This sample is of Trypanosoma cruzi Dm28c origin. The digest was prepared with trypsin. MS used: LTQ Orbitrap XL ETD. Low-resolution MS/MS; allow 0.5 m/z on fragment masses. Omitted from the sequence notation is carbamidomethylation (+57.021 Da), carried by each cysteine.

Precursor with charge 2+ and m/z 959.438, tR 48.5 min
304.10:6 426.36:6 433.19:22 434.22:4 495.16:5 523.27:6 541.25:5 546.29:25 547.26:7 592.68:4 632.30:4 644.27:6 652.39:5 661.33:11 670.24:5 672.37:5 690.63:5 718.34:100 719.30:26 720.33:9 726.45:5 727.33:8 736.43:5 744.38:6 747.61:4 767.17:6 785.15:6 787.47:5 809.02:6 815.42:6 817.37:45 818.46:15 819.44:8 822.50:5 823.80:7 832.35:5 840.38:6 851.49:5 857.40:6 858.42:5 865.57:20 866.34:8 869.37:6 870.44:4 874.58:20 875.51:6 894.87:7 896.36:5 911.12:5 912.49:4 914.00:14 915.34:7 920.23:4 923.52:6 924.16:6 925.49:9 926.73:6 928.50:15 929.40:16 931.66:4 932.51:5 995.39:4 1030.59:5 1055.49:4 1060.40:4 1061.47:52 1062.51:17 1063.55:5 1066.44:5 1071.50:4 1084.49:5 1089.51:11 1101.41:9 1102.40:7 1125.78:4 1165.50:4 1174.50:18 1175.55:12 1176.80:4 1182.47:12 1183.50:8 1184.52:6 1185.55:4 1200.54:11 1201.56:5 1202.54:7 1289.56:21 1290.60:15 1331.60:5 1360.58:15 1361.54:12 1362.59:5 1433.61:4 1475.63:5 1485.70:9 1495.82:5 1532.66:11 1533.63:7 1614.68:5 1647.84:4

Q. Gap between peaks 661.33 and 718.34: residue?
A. Taking the difference yields 57.01, in agreement with glycine (G), residue mass 57.02.

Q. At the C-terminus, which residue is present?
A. Residue: arginine (R).

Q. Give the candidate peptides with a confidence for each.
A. AVTNGDADLDEVGDIEER
Match confidence: 99%
Other candidates: none in contention

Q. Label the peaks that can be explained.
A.
* 718.34 = y6
* 1061.47 = y9
* 817.37 = y7
* 719.30 = y6+i
* 546.29 = y4
* 433.19 = y3
* 1289.56 = y11
* 865.57 = y16-H2O^2
* 874.58 = y16^2
* 1174.50 = y10
* 1062.51 = y9+i
* 929.40 = y8-NH3
* 928.50 = y8-H2O
* 1290.60 = y11+i
* 1360.58 = y12
* 818.46 = y7+i
* 1175.55 = y10+i
* 1361.54 = y12+i
* 1182.47 = b12-H2O
* 1532.66 = y14
* 1200.54 = b12
* 661.33 = y5
* 1485.70 = b15
* 1101.41 = b11
* 727.33 = b8-NH3
* 1102.40 = b11+i
* 823.80 = y15^2
* 1533.63 = y14+i
* 547.26 = y4+i
* 304.10 = y2
* 644.27 = y5-NH3
* 840.38 = b9-NH3
* 857.40 = b9
* 744.38 = b8
* 1201.56 = b12+i
* 1614.68 = b16
* 1475.63 = y13
* 1084.49 = b11-NH3
* 541.25 = b6-NH3
* 434.22 = y3+i

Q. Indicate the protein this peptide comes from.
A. CCR4-NOT transcription complex subunit 3 (TCDM_03972, V5BMG2), residues 181 to 198.

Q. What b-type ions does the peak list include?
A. b8, b9, b11, b12, b15 and b16.

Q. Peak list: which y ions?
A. y2, y3, y4, y5, y6, y7, y9, y10, y11, y12, y13, y14, y15 and y16.